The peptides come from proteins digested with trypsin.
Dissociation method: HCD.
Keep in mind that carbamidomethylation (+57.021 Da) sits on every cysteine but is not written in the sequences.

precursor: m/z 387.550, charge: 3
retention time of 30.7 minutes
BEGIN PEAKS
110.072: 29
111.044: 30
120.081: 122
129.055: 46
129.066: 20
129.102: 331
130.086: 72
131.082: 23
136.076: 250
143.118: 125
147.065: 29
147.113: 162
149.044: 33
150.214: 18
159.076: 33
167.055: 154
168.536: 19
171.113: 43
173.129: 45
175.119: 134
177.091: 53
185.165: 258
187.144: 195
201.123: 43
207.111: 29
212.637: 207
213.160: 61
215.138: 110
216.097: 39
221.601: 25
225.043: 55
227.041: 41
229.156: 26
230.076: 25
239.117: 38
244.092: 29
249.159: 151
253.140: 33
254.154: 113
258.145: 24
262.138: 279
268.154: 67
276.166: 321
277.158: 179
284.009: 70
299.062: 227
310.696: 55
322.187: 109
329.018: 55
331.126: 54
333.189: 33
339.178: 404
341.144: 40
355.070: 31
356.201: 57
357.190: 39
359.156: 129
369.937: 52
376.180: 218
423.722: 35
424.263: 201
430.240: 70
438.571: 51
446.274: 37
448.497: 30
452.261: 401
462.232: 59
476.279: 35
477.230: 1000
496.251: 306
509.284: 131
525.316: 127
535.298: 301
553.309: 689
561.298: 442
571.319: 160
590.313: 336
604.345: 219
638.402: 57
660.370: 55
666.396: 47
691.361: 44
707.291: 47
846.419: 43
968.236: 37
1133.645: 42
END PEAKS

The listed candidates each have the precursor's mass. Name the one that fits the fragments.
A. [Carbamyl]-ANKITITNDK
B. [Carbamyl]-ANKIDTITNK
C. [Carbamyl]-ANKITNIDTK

A, namely [Carbamyl]-ANKITITNDK.

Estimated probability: 90%
Marked peaks: 147.113 is y1, 262.138 is y2, 376.180 is y3, 477.230 is y4, 239.117 is y4^2, 590.313 is y5, 691.361 is y6, 357.190 is b3, 571.319 is b5, 129.102 is y1-H2O, 130.086 is y1-NH3, 359.156 is y3-NH3, 339.178 is b3-H2O, 452.261 is b4-H2O, 553.309 is b5-H2O, 277.158 is b5-H2O^2, 666.396 is b6-H2O, 331.126 is internal TND